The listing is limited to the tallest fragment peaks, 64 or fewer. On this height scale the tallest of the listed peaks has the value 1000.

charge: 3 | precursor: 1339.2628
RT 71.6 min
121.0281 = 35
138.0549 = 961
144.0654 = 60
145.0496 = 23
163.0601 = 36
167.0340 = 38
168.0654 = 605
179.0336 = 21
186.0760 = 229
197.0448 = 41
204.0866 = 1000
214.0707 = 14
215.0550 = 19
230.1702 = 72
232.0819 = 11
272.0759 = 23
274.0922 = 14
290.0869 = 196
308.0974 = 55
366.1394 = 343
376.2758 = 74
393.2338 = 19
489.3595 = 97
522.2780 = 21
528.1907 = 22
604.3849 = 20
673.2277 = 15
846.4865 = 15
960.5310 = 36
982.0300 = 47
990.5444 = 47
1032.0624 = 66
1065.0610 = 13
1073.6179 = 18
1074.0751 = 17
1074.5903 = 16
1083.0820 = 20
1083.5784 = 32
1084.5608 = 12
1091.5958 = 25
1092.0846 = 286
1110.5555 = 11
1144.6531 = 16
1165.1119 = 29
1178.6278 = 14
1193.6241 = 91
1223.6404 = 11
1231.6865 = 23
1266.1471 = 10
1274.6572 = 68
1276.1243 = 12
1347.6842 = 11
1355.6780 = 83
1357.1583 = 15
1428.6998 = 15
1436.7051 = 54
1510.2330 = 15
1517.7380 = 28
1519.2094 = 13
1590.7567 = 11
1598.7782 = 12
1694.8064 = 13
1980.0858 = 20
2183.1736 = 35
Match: [TMT6plex]-YEN[Glycan:HexNAc3Hex6Fuc1NeuGc1]LSAINNQDIK[TMT6plex] with an M+1 precursor
P(correct): 90%
Calculated mass: 4013.7763 Da
Share of listed intensity explained: 86%
Backbone bonds with an ion: 10 of 12
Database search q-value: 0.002
Identified fragments: 138.0549: oxonium HexNAc fragment; 144.0654: oxonium HexNAc fragment; 168.0654: oxonium HexNAc-2H2O; 186.0760: oxonium HexNAc-H2O; 204.0866: oxonium HexNAc; 230.1702: whole tag; 290.0869: oxonium NeuGc-H2O; 308.0974: oxonium NeuGc; 366.1394: oxonium HexHexNAc; 376.2758: y1; 393.2338: b1; 489.3595: y2; 522.2780: b2; 528.1907: oxonium Hex2HexNAc; 604.3849: y3; 846.4865: y5; 960.5310: y6; 990.5444: Y0^2+; 1073.6179: y7; 1092.0846: Y1^2+; 1144.6531: y8; 1165.1119: Y1+Fuc^2+; 1193.6241: Y2^2+; 1231.6865: y9; 1274.6572: Y3^2+; 1355.6780: Y4^2+; 1436.7051: Y5^2+; 1980.0858: Y0; 2183.1736: Y1

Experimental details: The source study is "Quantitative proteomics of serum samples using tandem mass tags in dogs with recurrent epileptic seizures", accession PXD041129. Organism: Canis lupus. Serum proteins reduced, alkylated, acetone precipitated, trypsin digested, TMT six-plex labeled, combined with internal standard pool; nanoLC C18 120 min gradient, Q Exactive Plus DDA Top8. Experimental condition: material: serum. The peptides result from digestion with trypsin.